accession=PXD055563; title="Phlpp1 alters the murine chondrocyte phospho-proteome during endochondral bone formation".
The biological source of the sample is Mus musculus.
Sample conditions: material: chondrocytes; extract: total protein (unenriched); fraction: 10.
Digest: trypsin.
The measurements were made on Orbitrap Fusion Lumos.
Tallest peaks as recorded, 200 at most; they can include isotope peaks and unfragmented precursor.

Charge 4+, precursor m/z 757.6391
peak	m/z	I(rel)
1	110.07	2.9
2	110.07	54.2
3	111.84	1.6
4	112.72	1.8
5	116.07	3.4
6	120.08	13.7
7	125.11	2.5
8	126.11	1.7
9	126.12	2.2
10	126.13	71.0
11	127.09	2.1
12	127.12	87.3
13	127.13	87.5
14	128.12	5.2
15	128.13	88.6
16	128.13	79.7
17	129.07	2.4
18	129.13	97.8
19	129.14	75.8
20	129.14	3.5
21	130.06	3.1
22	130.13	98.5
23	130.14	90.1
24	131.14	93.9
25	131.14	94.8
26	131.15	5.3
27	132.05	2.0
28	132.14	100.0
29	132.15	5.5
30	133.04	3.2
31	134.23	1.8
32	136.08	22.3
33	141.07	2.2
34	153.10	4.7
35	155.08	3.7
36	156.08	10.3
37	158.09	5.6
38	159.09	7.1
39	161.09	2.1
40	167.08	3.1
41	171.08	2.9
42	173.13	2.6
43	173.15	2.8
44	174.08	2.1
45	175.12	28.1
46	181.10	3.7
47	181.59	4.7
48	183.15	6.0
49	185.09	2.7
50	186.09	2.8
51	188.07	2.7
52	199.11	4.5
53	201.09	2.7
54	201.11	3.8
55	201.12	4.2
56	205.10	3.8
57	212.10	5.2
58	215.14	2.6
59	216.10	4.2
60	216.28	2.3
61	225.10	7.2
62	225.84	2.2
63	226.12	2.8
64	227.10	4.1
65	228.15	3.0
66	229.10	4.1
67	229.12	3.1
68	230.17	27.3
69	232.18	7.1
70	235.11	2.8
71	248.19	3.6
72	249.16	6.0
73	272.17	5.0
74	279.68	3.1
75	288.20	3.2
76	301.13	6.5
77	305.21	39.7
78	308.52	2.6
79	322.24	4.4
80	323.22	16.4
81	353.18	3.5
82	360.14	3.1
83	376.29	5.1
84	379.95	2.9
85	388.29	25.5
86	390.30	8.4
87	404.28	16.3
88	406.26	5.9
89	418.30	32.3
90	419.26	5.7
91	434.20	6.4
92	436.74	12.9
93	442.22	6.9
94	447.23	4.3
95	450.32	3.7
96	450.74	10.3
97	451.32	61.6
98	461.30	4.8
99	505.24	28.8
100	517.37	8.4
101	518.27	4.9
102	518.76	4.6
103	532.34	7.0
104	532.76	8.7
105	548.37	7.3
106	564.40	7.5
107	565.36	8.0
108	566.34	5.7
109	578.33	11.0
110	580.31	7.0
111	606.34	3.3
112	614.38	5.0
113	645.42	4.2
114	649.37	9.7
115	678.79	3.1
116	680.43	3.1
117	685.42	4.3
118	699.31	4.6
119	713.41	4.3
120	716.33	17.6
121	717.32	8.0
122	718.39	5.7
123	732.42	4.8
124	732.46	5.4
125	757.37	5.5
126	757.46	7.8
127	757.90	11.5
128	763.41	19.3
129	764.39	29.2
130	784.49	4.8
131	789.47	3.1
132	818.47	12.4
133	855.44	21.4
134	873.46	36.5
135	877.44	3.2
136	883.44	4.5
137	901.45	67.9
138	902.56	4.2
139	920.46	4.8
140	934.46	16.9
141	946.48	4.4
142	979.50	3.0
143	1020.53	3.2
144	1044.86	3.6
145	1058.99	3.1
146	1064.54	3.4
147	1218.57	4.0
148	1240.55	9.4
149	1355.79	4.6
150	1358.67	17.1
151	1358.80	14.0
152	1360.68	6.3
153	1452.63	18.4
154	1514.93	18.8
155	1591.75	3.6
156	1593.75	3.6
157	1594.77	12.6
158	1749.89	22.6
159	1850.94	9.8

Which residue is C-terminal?
Residue: arginine (R).

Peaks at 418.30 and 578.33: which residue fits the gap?
Taking the difference yields 160.03, in agreement with cysteine (C) with carbamidomethylation, residue mass 160.03.

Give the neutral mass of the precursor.
Computed: 3026.527 Da. Method: (m/z − 1.00728) × 4.

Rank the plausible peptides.
(+304.21)-IC(+57.02)AN(+0.98)HYITPMMELK(+304.21)PNAGSDR (0.95)

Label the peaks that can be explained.
y1 at 175.12 | y4 at 434.20 | y5 at 505.24 | y7 at 716.33 | y13 at 1749.89 | y14 at 1850.94 | b1 at 418.30 | b2 at 578.33 | b3 at 649.37 | b4 at 764.39 | b5 at 901.45 | b6^2 at 532.76 | y1-17 at 158.09 | y7-17 at 699.31 | b5-18 at 883.44 | b5-18^2 at 442.22 | b9-17 at 1358.67 | b19-18^2 at 1360.68 | a1 at 390.30 | a5 at 873.46 | internal-AGS at 216.10 | internal-PMM at 360.14 | H immonium at 110.07 | C(cam) immonium at 133.04 | Y immonium at 136.08 | whole tag at 305.21 | reporter ion at 126.12 | reporter ion at 126.13 | reporter ion at 127.12 | reporter ion at 127.13 | reporter ion at 128.12 | reporter ion at 128.13 | reporter ion at 128.13 | reporter ion at 129.13 | reporter ion at 129.14 | reporter ion at 129.14 | reporter ion at 130.13 | reporter ion at 130.14 | reporter ion at 131.14 | reporter ion at 131.14 | reporter ion at 131.15 | reporter ion at 132.14 | reporter ion at 132.15

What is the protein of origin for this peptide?
Ran-specific GTPase-activating protein (Ranbp1, P34022), residues 98 to 118.

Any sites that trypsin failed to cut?
None present.

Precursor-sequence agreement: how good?
The calculated m/z equals 757.6391; accordingly, the error equals 0.0 ppm.